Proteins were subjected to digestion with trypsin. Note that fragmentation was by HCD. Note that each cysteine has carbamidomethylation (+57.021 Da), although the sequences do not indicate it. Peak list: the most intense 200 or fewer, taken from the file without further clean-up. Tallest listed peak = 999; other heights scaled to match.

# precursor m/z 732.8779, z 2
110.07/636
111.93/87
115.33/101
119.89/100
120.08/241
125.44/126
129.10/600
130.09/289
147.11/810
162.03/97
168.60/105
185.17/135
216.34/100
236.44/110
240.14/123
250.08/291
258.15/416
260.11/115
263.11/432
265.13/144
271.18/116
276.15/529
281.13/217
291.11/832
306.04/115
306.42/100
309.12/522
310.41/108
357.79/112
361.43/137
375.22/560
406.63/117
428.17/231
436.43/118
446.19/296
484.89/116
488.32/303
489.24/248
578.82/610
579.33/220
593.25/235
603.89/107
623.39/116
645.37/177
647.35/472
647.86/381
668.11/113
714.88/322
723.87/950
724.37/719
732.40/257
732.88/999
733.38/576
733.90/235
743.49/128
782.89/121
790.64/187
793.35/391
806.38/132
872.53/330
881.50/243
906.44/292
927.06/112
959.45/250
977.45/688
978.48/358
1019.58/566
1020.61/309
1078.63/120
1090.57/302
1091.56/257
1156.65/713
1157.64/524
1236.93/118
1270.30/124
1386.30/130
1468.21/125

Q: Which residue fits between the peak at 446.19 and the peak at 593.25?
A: Here the gap is 147.06, a match for phenylalanine (F) with its residue mass of 147.07.

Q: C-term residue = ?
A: Lysine [K].

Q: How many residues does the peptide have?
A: 12 residues long.

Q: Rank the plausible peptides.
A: [Acetyl]-EHHFEAIALVEK
Probability: 99%

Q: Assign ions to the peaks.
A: 110.07 (imm(H)); 120.08 (imm(F)); 129.10 (y1-H2O); 130.09 (y1-NH3); 147.11 (y1); 258.15 (y2-H2O); 276.15 (y2); 281.13 (a2); 291.11 (b2-H2O); 309.12 (b2); 375.22 (y3); 428.17 (b3-H2O); 446.19 (b3); 488.32 (y4); 489.24 (b8^2+); 578.82 (y10^2+); 579.33 (y10^2+ iso1); 593.25 (b4); 647.35 (y11^2+); 723.87 (precursor-H2O^2+); 724.37 (precursor-H2O^2+ iso1); 732.88 (precursor^2+); 733.38 (precursor^2+ iso1); 793.35 (b6); 959.45 (b8-H2O); 977.45 (b8); 1019.58 (y9); 1156.65 (y10)